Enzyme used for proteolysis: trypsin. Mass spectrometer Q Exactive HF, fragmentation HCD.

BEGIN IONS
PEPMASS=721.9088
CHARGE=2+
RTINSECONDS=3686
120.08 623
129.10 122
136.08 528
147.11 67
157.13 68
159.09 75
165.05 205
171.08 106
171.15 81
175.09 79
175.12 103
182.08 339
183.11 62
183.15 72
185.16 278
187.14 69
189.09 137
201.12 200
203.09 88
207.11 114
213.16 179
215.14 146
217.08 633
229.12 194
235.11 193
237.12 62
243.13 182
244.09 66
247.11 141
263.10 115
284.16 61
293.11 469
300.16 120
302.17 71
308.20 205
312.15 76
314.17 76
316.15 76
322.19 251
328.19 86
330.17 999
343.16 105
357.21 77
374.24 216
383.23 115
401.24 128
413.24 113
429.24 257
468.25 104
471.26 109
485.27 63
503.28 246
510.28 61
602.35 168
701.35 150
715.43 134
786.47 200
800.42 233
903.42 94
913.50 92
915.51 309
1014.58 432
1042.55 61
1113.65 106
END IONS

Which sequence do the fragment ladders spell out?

The precursor, m/z 721.9088 with charge state 2+, has neutral mass 1441.803 Da.

With water plus a proton (19.018) as the starting point, the y ladder from the C-terminus reads:
y1 147.11: +128.09 = K
y3 374.24: +227.13 = a gap (could be A + R, or L/I + N, or Q + V, in either order)
y4 503.28: +129.04 = E
y5 602.35: +99.07 = V
y6 715.43: +113.08 = L/I
y7 786.47: +71.04 = A
y8 915.51: +129.04 = E
y9 1014.58: +99.07 = V
y10 1113.65: +99.07 = V
Gap between the last y ion and the whole peptide (MH+): 329.16 = a gap that this step does not resolve

Start at 1.007 (a proton) and follow the b series from the N-terminus:
b2 217.08: +216.07 = a gap (could be D + T, or E + S, in either order)
b3 330.17: +113.09 = L/I
b4 429.24: +99.07 = V

Combined: [216.07 Da]LVVEALVE[227.13 Da]K. These steps give only the mass of each gap. L is written for L/I.

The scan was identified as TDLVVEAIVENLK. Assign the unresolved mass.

216.07 Da is TD, whose residues add up to 216.075.
227.13 Da is NL, whose residues add up to 227.127.
Whole peptide: calculated 1441.803 Da, measured 1441.803.

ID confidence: 99%
Interpreted peaks: 129.10 is y1-H2O; 147.11 is y1; 189.09 is a2; 217.08 is b2; 300.16 is VEA internal; 302.17 is a3; 312.15 is b3-H2O; 314.17 is EAI internal; 328.19 is DLV internal; 330.17 is b3; 343.16 is VEN internal; 357.21 is y3-NH3; 374.24 is y3; 401.24 is a4; 429.24 is b4; 485.27 is y4-H2O; 503.28 is y4; 602.35 is y5; 715.43 is y6; 786.47 is y7; 915.51 is y8; 1014.58 is y9; 1113.65 is y10